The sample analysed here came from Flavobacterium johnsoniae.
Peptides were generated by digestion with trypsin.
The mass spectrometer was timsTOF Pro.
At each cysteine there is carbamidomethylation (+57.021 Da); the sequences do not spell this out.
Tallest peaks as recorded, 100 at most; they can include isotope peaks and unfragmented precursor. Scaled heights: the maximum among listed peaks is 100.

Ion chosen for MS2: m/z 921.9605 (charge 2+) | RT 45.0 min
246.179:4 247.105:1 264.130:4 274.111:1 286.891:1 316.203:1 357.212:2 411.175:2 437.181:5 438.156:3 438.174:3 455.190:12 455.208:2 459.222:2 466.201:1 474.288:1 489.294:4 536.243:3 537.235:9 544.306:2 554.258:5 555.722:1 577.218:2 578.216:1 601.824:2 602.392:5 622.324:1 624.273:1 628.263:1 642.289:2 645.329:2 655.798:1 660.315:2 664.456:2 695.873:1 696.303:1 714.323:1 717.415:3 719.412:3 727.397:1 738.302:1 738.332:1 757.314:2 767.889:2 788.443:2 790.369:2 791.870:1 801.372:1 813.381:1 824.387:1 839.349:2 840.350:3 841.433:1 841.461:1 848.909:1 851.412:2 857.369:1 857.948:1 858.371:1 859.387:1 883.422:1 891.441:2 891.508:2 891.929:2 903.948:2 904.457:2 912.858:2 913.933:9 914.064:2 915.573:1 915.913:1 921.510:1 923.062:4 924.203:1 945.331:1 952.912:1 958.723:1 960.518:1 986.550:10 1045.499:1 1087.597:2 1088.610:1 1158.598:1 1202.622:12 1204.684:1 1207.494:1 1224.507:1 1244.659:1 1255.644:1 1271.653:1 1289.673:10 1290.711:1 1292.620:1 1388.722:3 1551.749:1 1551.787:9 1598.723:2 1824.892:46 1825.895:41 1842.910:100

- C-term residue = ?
  Lysine, i.e. K.

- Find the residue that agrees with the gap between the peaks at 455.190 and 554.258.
  The step is 99.068; valine (V) has residue mass 99.068 and matches it.

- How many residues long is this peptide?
  Number of residues: 16.

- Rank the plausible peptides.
  #1 QYYVSDTPTADIKDVK (almost certain)

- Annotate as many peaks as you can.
  246.179 y2 | 489.294 y4 | 602.392 y5 | 717.415 y6 | 788.443 y7 | 986.550 y9 | 1087.597 y10 | 544.306 y10^2+ | 1202.622 y11 | 601.824 y11^2+ | 1289.673 y12 | 645.329 y12^2+ | 1388.722 y13 | 1551.787 y14 | 455.190 b3 | 554.258 b4 | 857.369 b7 | 848.909 b15^2+ | 1271.653 y12-18 | 767.889 y14-17^2+ | 437.181 b3-18 | 438.174 b3-17 | 536.243 b4-18 | 537.235 b4-17 | 624.273 b5-17 | 738.302 b6-18 | 839.349 b7-18 | 840.350 b7-17 | 1224.507 b11-17 | 790.369 b14-18^2+ | 264.130 a2 | 1842.910 precursor | 357.212 internal DIK | 858.371 b7 13C

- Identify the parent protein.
  Peptidase M1 membrane alanine aminopeptidase domain-containing protein (SAMN05444388_101130, A0A1M5FVS1), residues 584 to 599.